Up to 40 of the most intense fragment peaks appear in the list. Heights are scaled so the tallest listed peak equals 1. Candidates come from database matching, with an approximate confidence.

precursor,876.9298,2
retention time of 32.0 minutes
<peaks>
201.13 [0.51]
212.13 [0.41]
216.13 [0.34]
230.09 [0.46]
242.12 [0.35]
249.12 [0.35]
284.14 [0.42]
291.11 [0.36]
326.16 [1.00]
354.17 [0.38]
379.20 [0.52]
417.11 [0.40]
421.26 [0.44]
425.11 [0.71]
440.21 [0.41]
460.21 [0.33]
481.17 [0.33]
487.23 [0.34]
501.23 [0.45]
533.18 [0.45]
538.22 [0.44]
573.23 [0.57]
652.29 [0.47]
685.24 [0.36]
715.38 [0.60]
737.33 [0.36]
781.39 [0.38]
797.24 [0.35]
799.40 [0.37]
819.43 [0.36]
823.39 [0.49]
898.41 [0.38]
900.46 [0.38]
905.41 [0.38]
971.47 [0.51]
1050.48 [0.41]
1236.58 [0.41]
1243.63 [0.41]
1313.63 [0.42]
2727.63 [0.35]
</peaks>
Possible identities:
* DPLNDNIATLLHQSSD - 90%
Molecular formula: C73H117N21O29; Calculated mass: 1751.8326 Da; Mass error: +7.1 ppm; Explained intensity: 20%; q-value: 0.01; Neutral mass: 1751.845 Da
Matched peaks:
mz,ion
440.21,b4
538.22,b5-NH3
573.23,y5
781.39,y7-H2O
799.40,y7
900.46,y8
971.47,y9
1313.63,y12

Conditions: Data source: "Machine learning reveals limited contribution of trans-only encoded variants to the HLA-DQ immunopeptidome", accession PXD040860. The biological source of the sample is Homo sapiens. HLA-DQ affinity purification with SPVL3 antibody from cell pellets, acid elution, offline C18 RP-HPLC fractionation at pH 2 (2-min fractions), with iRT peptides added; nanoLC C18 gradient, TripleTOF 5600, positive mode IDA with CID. Sample conditions: run type: fraction series; strain: IHW09013; material: HLA-homozygous B lymphoblastoid cells; medium: RPMI with 15% fetal bovine serum and sodium pyruvate; extract: HLA-DQ-bound peptides (SPVL3 antibody affinity eluate); fraction: RP-HPLC fraction 23. Sample preparation did not include digestion with a protease. Data acquired on TripleTOF 5600.